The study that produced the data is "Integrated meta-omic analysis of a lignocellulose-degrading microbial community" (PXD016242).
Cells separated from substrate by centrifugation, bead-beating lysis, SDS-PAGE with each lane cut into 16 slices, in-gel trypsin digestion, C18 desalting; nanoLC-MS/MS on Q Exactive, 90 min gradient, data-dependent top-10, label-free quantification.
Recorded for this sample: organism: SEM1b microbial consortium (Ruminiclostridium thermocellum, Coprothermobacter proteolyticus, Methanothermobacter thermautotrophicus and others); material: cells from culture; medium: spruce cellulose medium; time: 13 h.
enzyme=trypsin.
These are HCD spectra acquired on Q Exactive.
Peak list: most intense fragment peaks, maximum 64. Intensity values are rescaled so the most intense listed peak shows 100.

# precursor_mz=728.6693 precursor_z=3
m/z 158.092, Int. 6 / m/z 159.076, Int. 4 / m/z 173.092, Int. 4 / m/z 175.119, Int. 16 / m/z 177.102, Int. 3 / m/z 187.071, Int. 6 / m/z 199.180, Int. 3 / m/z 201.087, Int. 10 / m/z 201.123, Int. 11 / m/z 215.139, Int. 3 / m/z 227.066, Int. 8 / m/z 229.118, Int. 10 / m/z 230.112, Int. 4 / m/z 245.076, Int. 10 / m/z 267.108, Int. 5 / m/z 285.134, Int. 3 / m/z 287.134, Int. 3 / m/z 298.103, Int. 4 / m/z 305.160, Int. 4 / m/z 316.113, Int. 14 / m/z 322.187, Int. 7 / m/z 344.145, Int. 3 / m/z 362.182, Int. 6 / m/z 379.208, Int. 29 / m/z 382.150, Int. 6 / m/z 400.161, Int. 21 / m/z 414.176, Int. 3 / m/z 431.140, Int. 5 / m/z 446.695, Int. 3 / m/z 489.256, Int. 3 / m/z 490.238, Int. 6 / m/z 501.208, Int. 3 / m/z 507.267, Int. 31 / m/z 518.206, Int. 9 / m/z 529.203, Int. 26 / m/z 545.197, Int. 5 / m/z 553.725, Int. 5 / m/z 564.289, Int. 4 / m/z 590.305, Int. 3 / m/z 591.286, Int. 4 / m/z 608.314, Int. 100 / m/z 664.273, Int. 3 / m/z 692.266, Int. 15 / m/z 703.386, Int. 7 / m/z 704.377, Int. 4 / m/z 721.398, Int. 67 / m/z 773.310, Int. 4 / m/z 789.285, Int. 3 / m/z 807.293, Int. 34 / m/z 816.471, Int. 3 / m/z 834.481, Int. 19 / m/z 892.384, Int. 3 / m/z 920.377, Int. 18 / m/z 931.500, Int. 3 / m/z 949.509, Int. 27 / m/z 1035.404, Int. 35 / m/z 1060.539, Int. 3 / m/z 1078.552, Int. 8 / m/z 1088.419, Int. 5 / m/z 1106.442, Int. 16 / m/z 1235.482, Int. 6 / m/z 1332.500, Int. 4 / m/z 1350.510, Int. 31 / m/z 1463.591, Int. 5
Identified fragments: y1 = 175.119; y2 = 322.187; y3 = 379.208; y4 = 507.267; y5 = 608.314; y6 = 721.398; y7 = 834.481; y8 = 949.509; y9 = 1078.552; b3 = 400.161; b4 = 529.203; b5 = 692.266; b6 = 807.293; b7 = 920.377; b8 = 1035.404; b8++ = 518.206; b9 = 1106.442; b9++ = 553.725; b10 = 1235.482; b11 = 1350.510; b12 = 1463.591; y1-NH3 = 158.092; y2-NH3 = 305.160; y3-NH3 = 362.182; y4-H2O = 489.256; y4-NH3 = 490.238; y5-H2O = 590.305; y5-NH3 = 591.286; y6-H2O = 703.386; y6-NH3 = 704.377; y7-H2O = 816.471; y8-H2O = 931.500; y9-H2O = 1060.539; b3-H2O = 382.150; b6-H2O = 789.285; b11-H2O = 1332.500; a4 = 501.208; a5 = 664.273; a7 = 892.384; internal-DA-CO = 159.076; internal-AE-CO = 173.092; internal-DA = 187.071; internal-AE = 201.087; internal-DL-CO = 201.123; internal-LT = 215.139; internal-ED-H2O = 227.066; internal-DL = 229.118; internal-TQ = 230.112; internal-ED = 245.076; internal-HE = 267.108; internal-FH = 285.134; internal-TQG = 287.134; internal-DAE-H2O = 298.103; internal-DAE = 316.113; internal-DLD = 344.145; internal-FHE = 414.176; internal-DAED = 431.140; internal-HEYD = 545.197
Candidates, best first:
#1 DFHEYDLDAEDLLTQGFR - 99%
Modified residues: none
Formula: C97H138N24O34
Explained intensity: 97%
Backbone bonds with an ion: 15 of 17
Protein match: N(4)-bis(aminopropyl)spermidine synthase (bpsA, B5Y8E1)
Residues: 271-288
Measured neutral mass: 2182.986 Da
Order taken from the database: D1-H3